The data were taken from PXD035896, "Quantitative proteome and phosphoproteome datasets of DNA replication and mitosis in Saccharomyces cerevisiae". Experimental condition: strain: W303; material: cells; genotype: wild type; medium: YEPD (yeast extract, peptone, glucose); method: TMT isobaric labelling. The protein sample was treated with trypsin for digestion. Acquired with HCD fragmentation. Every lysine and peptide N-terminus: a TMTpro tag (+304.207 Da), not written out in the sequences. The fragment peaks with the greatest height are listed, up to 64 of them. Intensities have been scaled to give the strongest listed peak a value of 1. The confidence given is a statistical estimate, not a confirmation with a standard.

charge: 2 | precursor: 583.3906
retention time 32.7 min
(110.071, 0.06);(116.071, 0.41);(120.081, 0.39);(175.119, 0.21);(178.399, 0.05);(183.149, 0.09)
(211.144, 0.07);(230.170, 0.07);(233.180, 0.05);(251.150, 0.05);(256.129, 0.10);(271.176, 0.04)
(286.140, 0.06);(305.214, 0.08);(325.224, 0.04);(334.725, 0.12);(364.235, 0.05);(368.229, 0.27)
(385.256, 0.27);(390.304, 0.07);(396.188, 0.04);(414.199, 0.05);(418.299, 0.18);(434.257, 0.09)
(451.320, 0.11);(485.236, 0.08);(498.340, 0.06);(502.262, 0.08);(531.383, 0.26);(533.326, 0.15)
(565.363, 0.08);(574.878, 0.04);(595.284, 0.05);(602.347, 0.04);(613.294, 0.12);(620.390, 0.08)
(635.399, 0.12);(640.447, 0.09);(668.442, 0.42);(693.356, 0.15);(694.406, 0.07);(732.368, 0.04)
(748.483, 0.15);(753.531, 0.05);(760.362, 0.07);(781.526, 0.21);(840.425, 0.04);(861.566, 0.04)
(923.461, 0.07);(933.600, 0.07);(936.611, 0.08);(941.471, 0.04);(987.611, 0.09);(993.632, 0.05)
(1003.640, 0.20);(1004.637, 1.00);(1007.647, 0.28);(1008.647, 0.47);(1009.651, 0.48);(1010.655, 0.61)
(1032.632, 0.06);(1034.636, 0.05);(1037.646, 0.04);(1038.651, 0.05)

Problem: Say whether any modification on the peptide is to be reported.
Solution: No reportable modification.

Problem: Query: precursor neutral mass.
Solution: Evaluating 2 × (m/z − 1.00728) gives 1164.767 Da.

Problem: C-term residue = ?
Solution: It is arginine (R).

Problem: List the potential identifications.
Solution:
- LIHIPIR (good, 95%)

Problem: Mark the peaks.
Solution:
ion	m/z
immonium H	110.07
y(1)	175.12
y(2)-NH3	271.18
tag ion	305.21
int(IHI)	364.24
y(3)-NH3	368.23
y(3)	385.26
a(1)	390.30
b(1)	418.30
y(4)	498.34
b(2)	531.38
parent-NH3++	574.88
y(5)	635.40
a(3)	640.45
b(3)	668.44
y(6)	748.48
a(4)	753.53
b(4)	781.53